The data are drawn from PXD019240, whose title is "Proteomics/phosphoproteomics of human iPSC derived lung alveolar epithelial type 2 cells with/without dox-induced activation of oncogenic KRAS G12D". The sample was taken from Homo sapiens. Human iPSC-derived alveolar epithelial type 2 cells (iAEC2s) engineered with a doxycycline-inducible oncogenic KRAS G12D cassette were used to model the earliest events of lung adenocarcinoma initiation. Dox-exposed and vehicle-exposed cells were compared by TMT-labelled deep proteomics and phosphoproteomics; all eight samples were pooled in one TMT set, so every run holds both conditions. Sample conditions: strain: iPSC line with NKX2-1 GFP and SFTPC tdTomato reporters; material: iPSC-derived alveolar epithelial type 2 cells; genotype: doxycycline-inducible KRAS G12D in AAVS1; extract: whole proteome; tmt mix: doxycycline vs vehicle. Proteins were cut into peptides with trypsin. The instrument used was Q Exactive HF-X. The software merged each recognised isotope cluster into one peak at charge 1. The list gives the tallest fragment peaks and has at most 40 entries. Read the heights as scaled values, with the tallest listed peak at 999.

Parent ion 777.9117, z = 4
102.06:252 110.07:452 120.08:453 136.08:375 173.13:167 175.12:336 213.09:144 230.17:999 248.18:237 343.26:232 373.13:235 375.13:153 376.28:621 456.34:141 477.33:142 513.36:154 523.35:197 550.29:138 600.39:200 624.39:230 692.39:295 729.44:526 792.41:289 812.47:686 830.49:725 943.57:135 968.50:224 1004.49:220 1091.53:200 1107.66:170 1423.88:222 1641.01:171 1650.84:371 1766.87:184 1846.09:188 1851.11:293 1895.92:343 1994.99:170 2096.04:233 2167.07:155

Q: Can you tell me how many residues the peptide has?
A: Number of residues: 24.

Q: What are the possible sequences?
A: (tmt)-ILGSETLATVEDSK(tmt)DSPDLEIMMR
Match probability: 99%
Lower-ranked matches: none

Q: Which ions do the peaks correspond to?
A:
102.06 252 immonium E
110.07 452 ?
120.08 453 ?
136.08 375 ?
173.13 167 ?
175.12 336 y1
213.09 144 ?
230.17 999 intact tag
248.18 237 ?
343.26 232 b1
373.13 235 ?
375.13 153 ?
376.28 621 ?
456.34 141 b2
477.33 142 ?
513.36 154 b3
523.35 197 ?
550.29 138 y4
600.39 200 b4
624.39 230 ?
692.39 295 ?
729.44 526 b5
792.41 289 y6
812.47 686 b6-H2O
830.49 725 b6
943.57 135 b7
968.50 224 ?
1004.49 220 y8
1091.53 200 y9
1107.66 170 ?
1423.88 222 ?
1641.01 171 ?
1650.84 371 y12
1766.87 184 ?
1846.09 188 ?
1851.11 293 ?
1895.92 343 ?
1994.99 170 ?
2096.04 233 ?
2167.07 155 ?

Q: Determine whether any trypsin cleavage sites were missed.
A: It contains 1, located after K14.

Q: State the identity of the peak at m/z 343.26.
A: The peak at m/z 343.26 is assigned to b1, which represents the first residue (I), charge 1+.

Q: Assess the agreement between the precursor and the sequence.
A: The theoretical m/z is 777.9107, which gives an error of +1.3 ppm.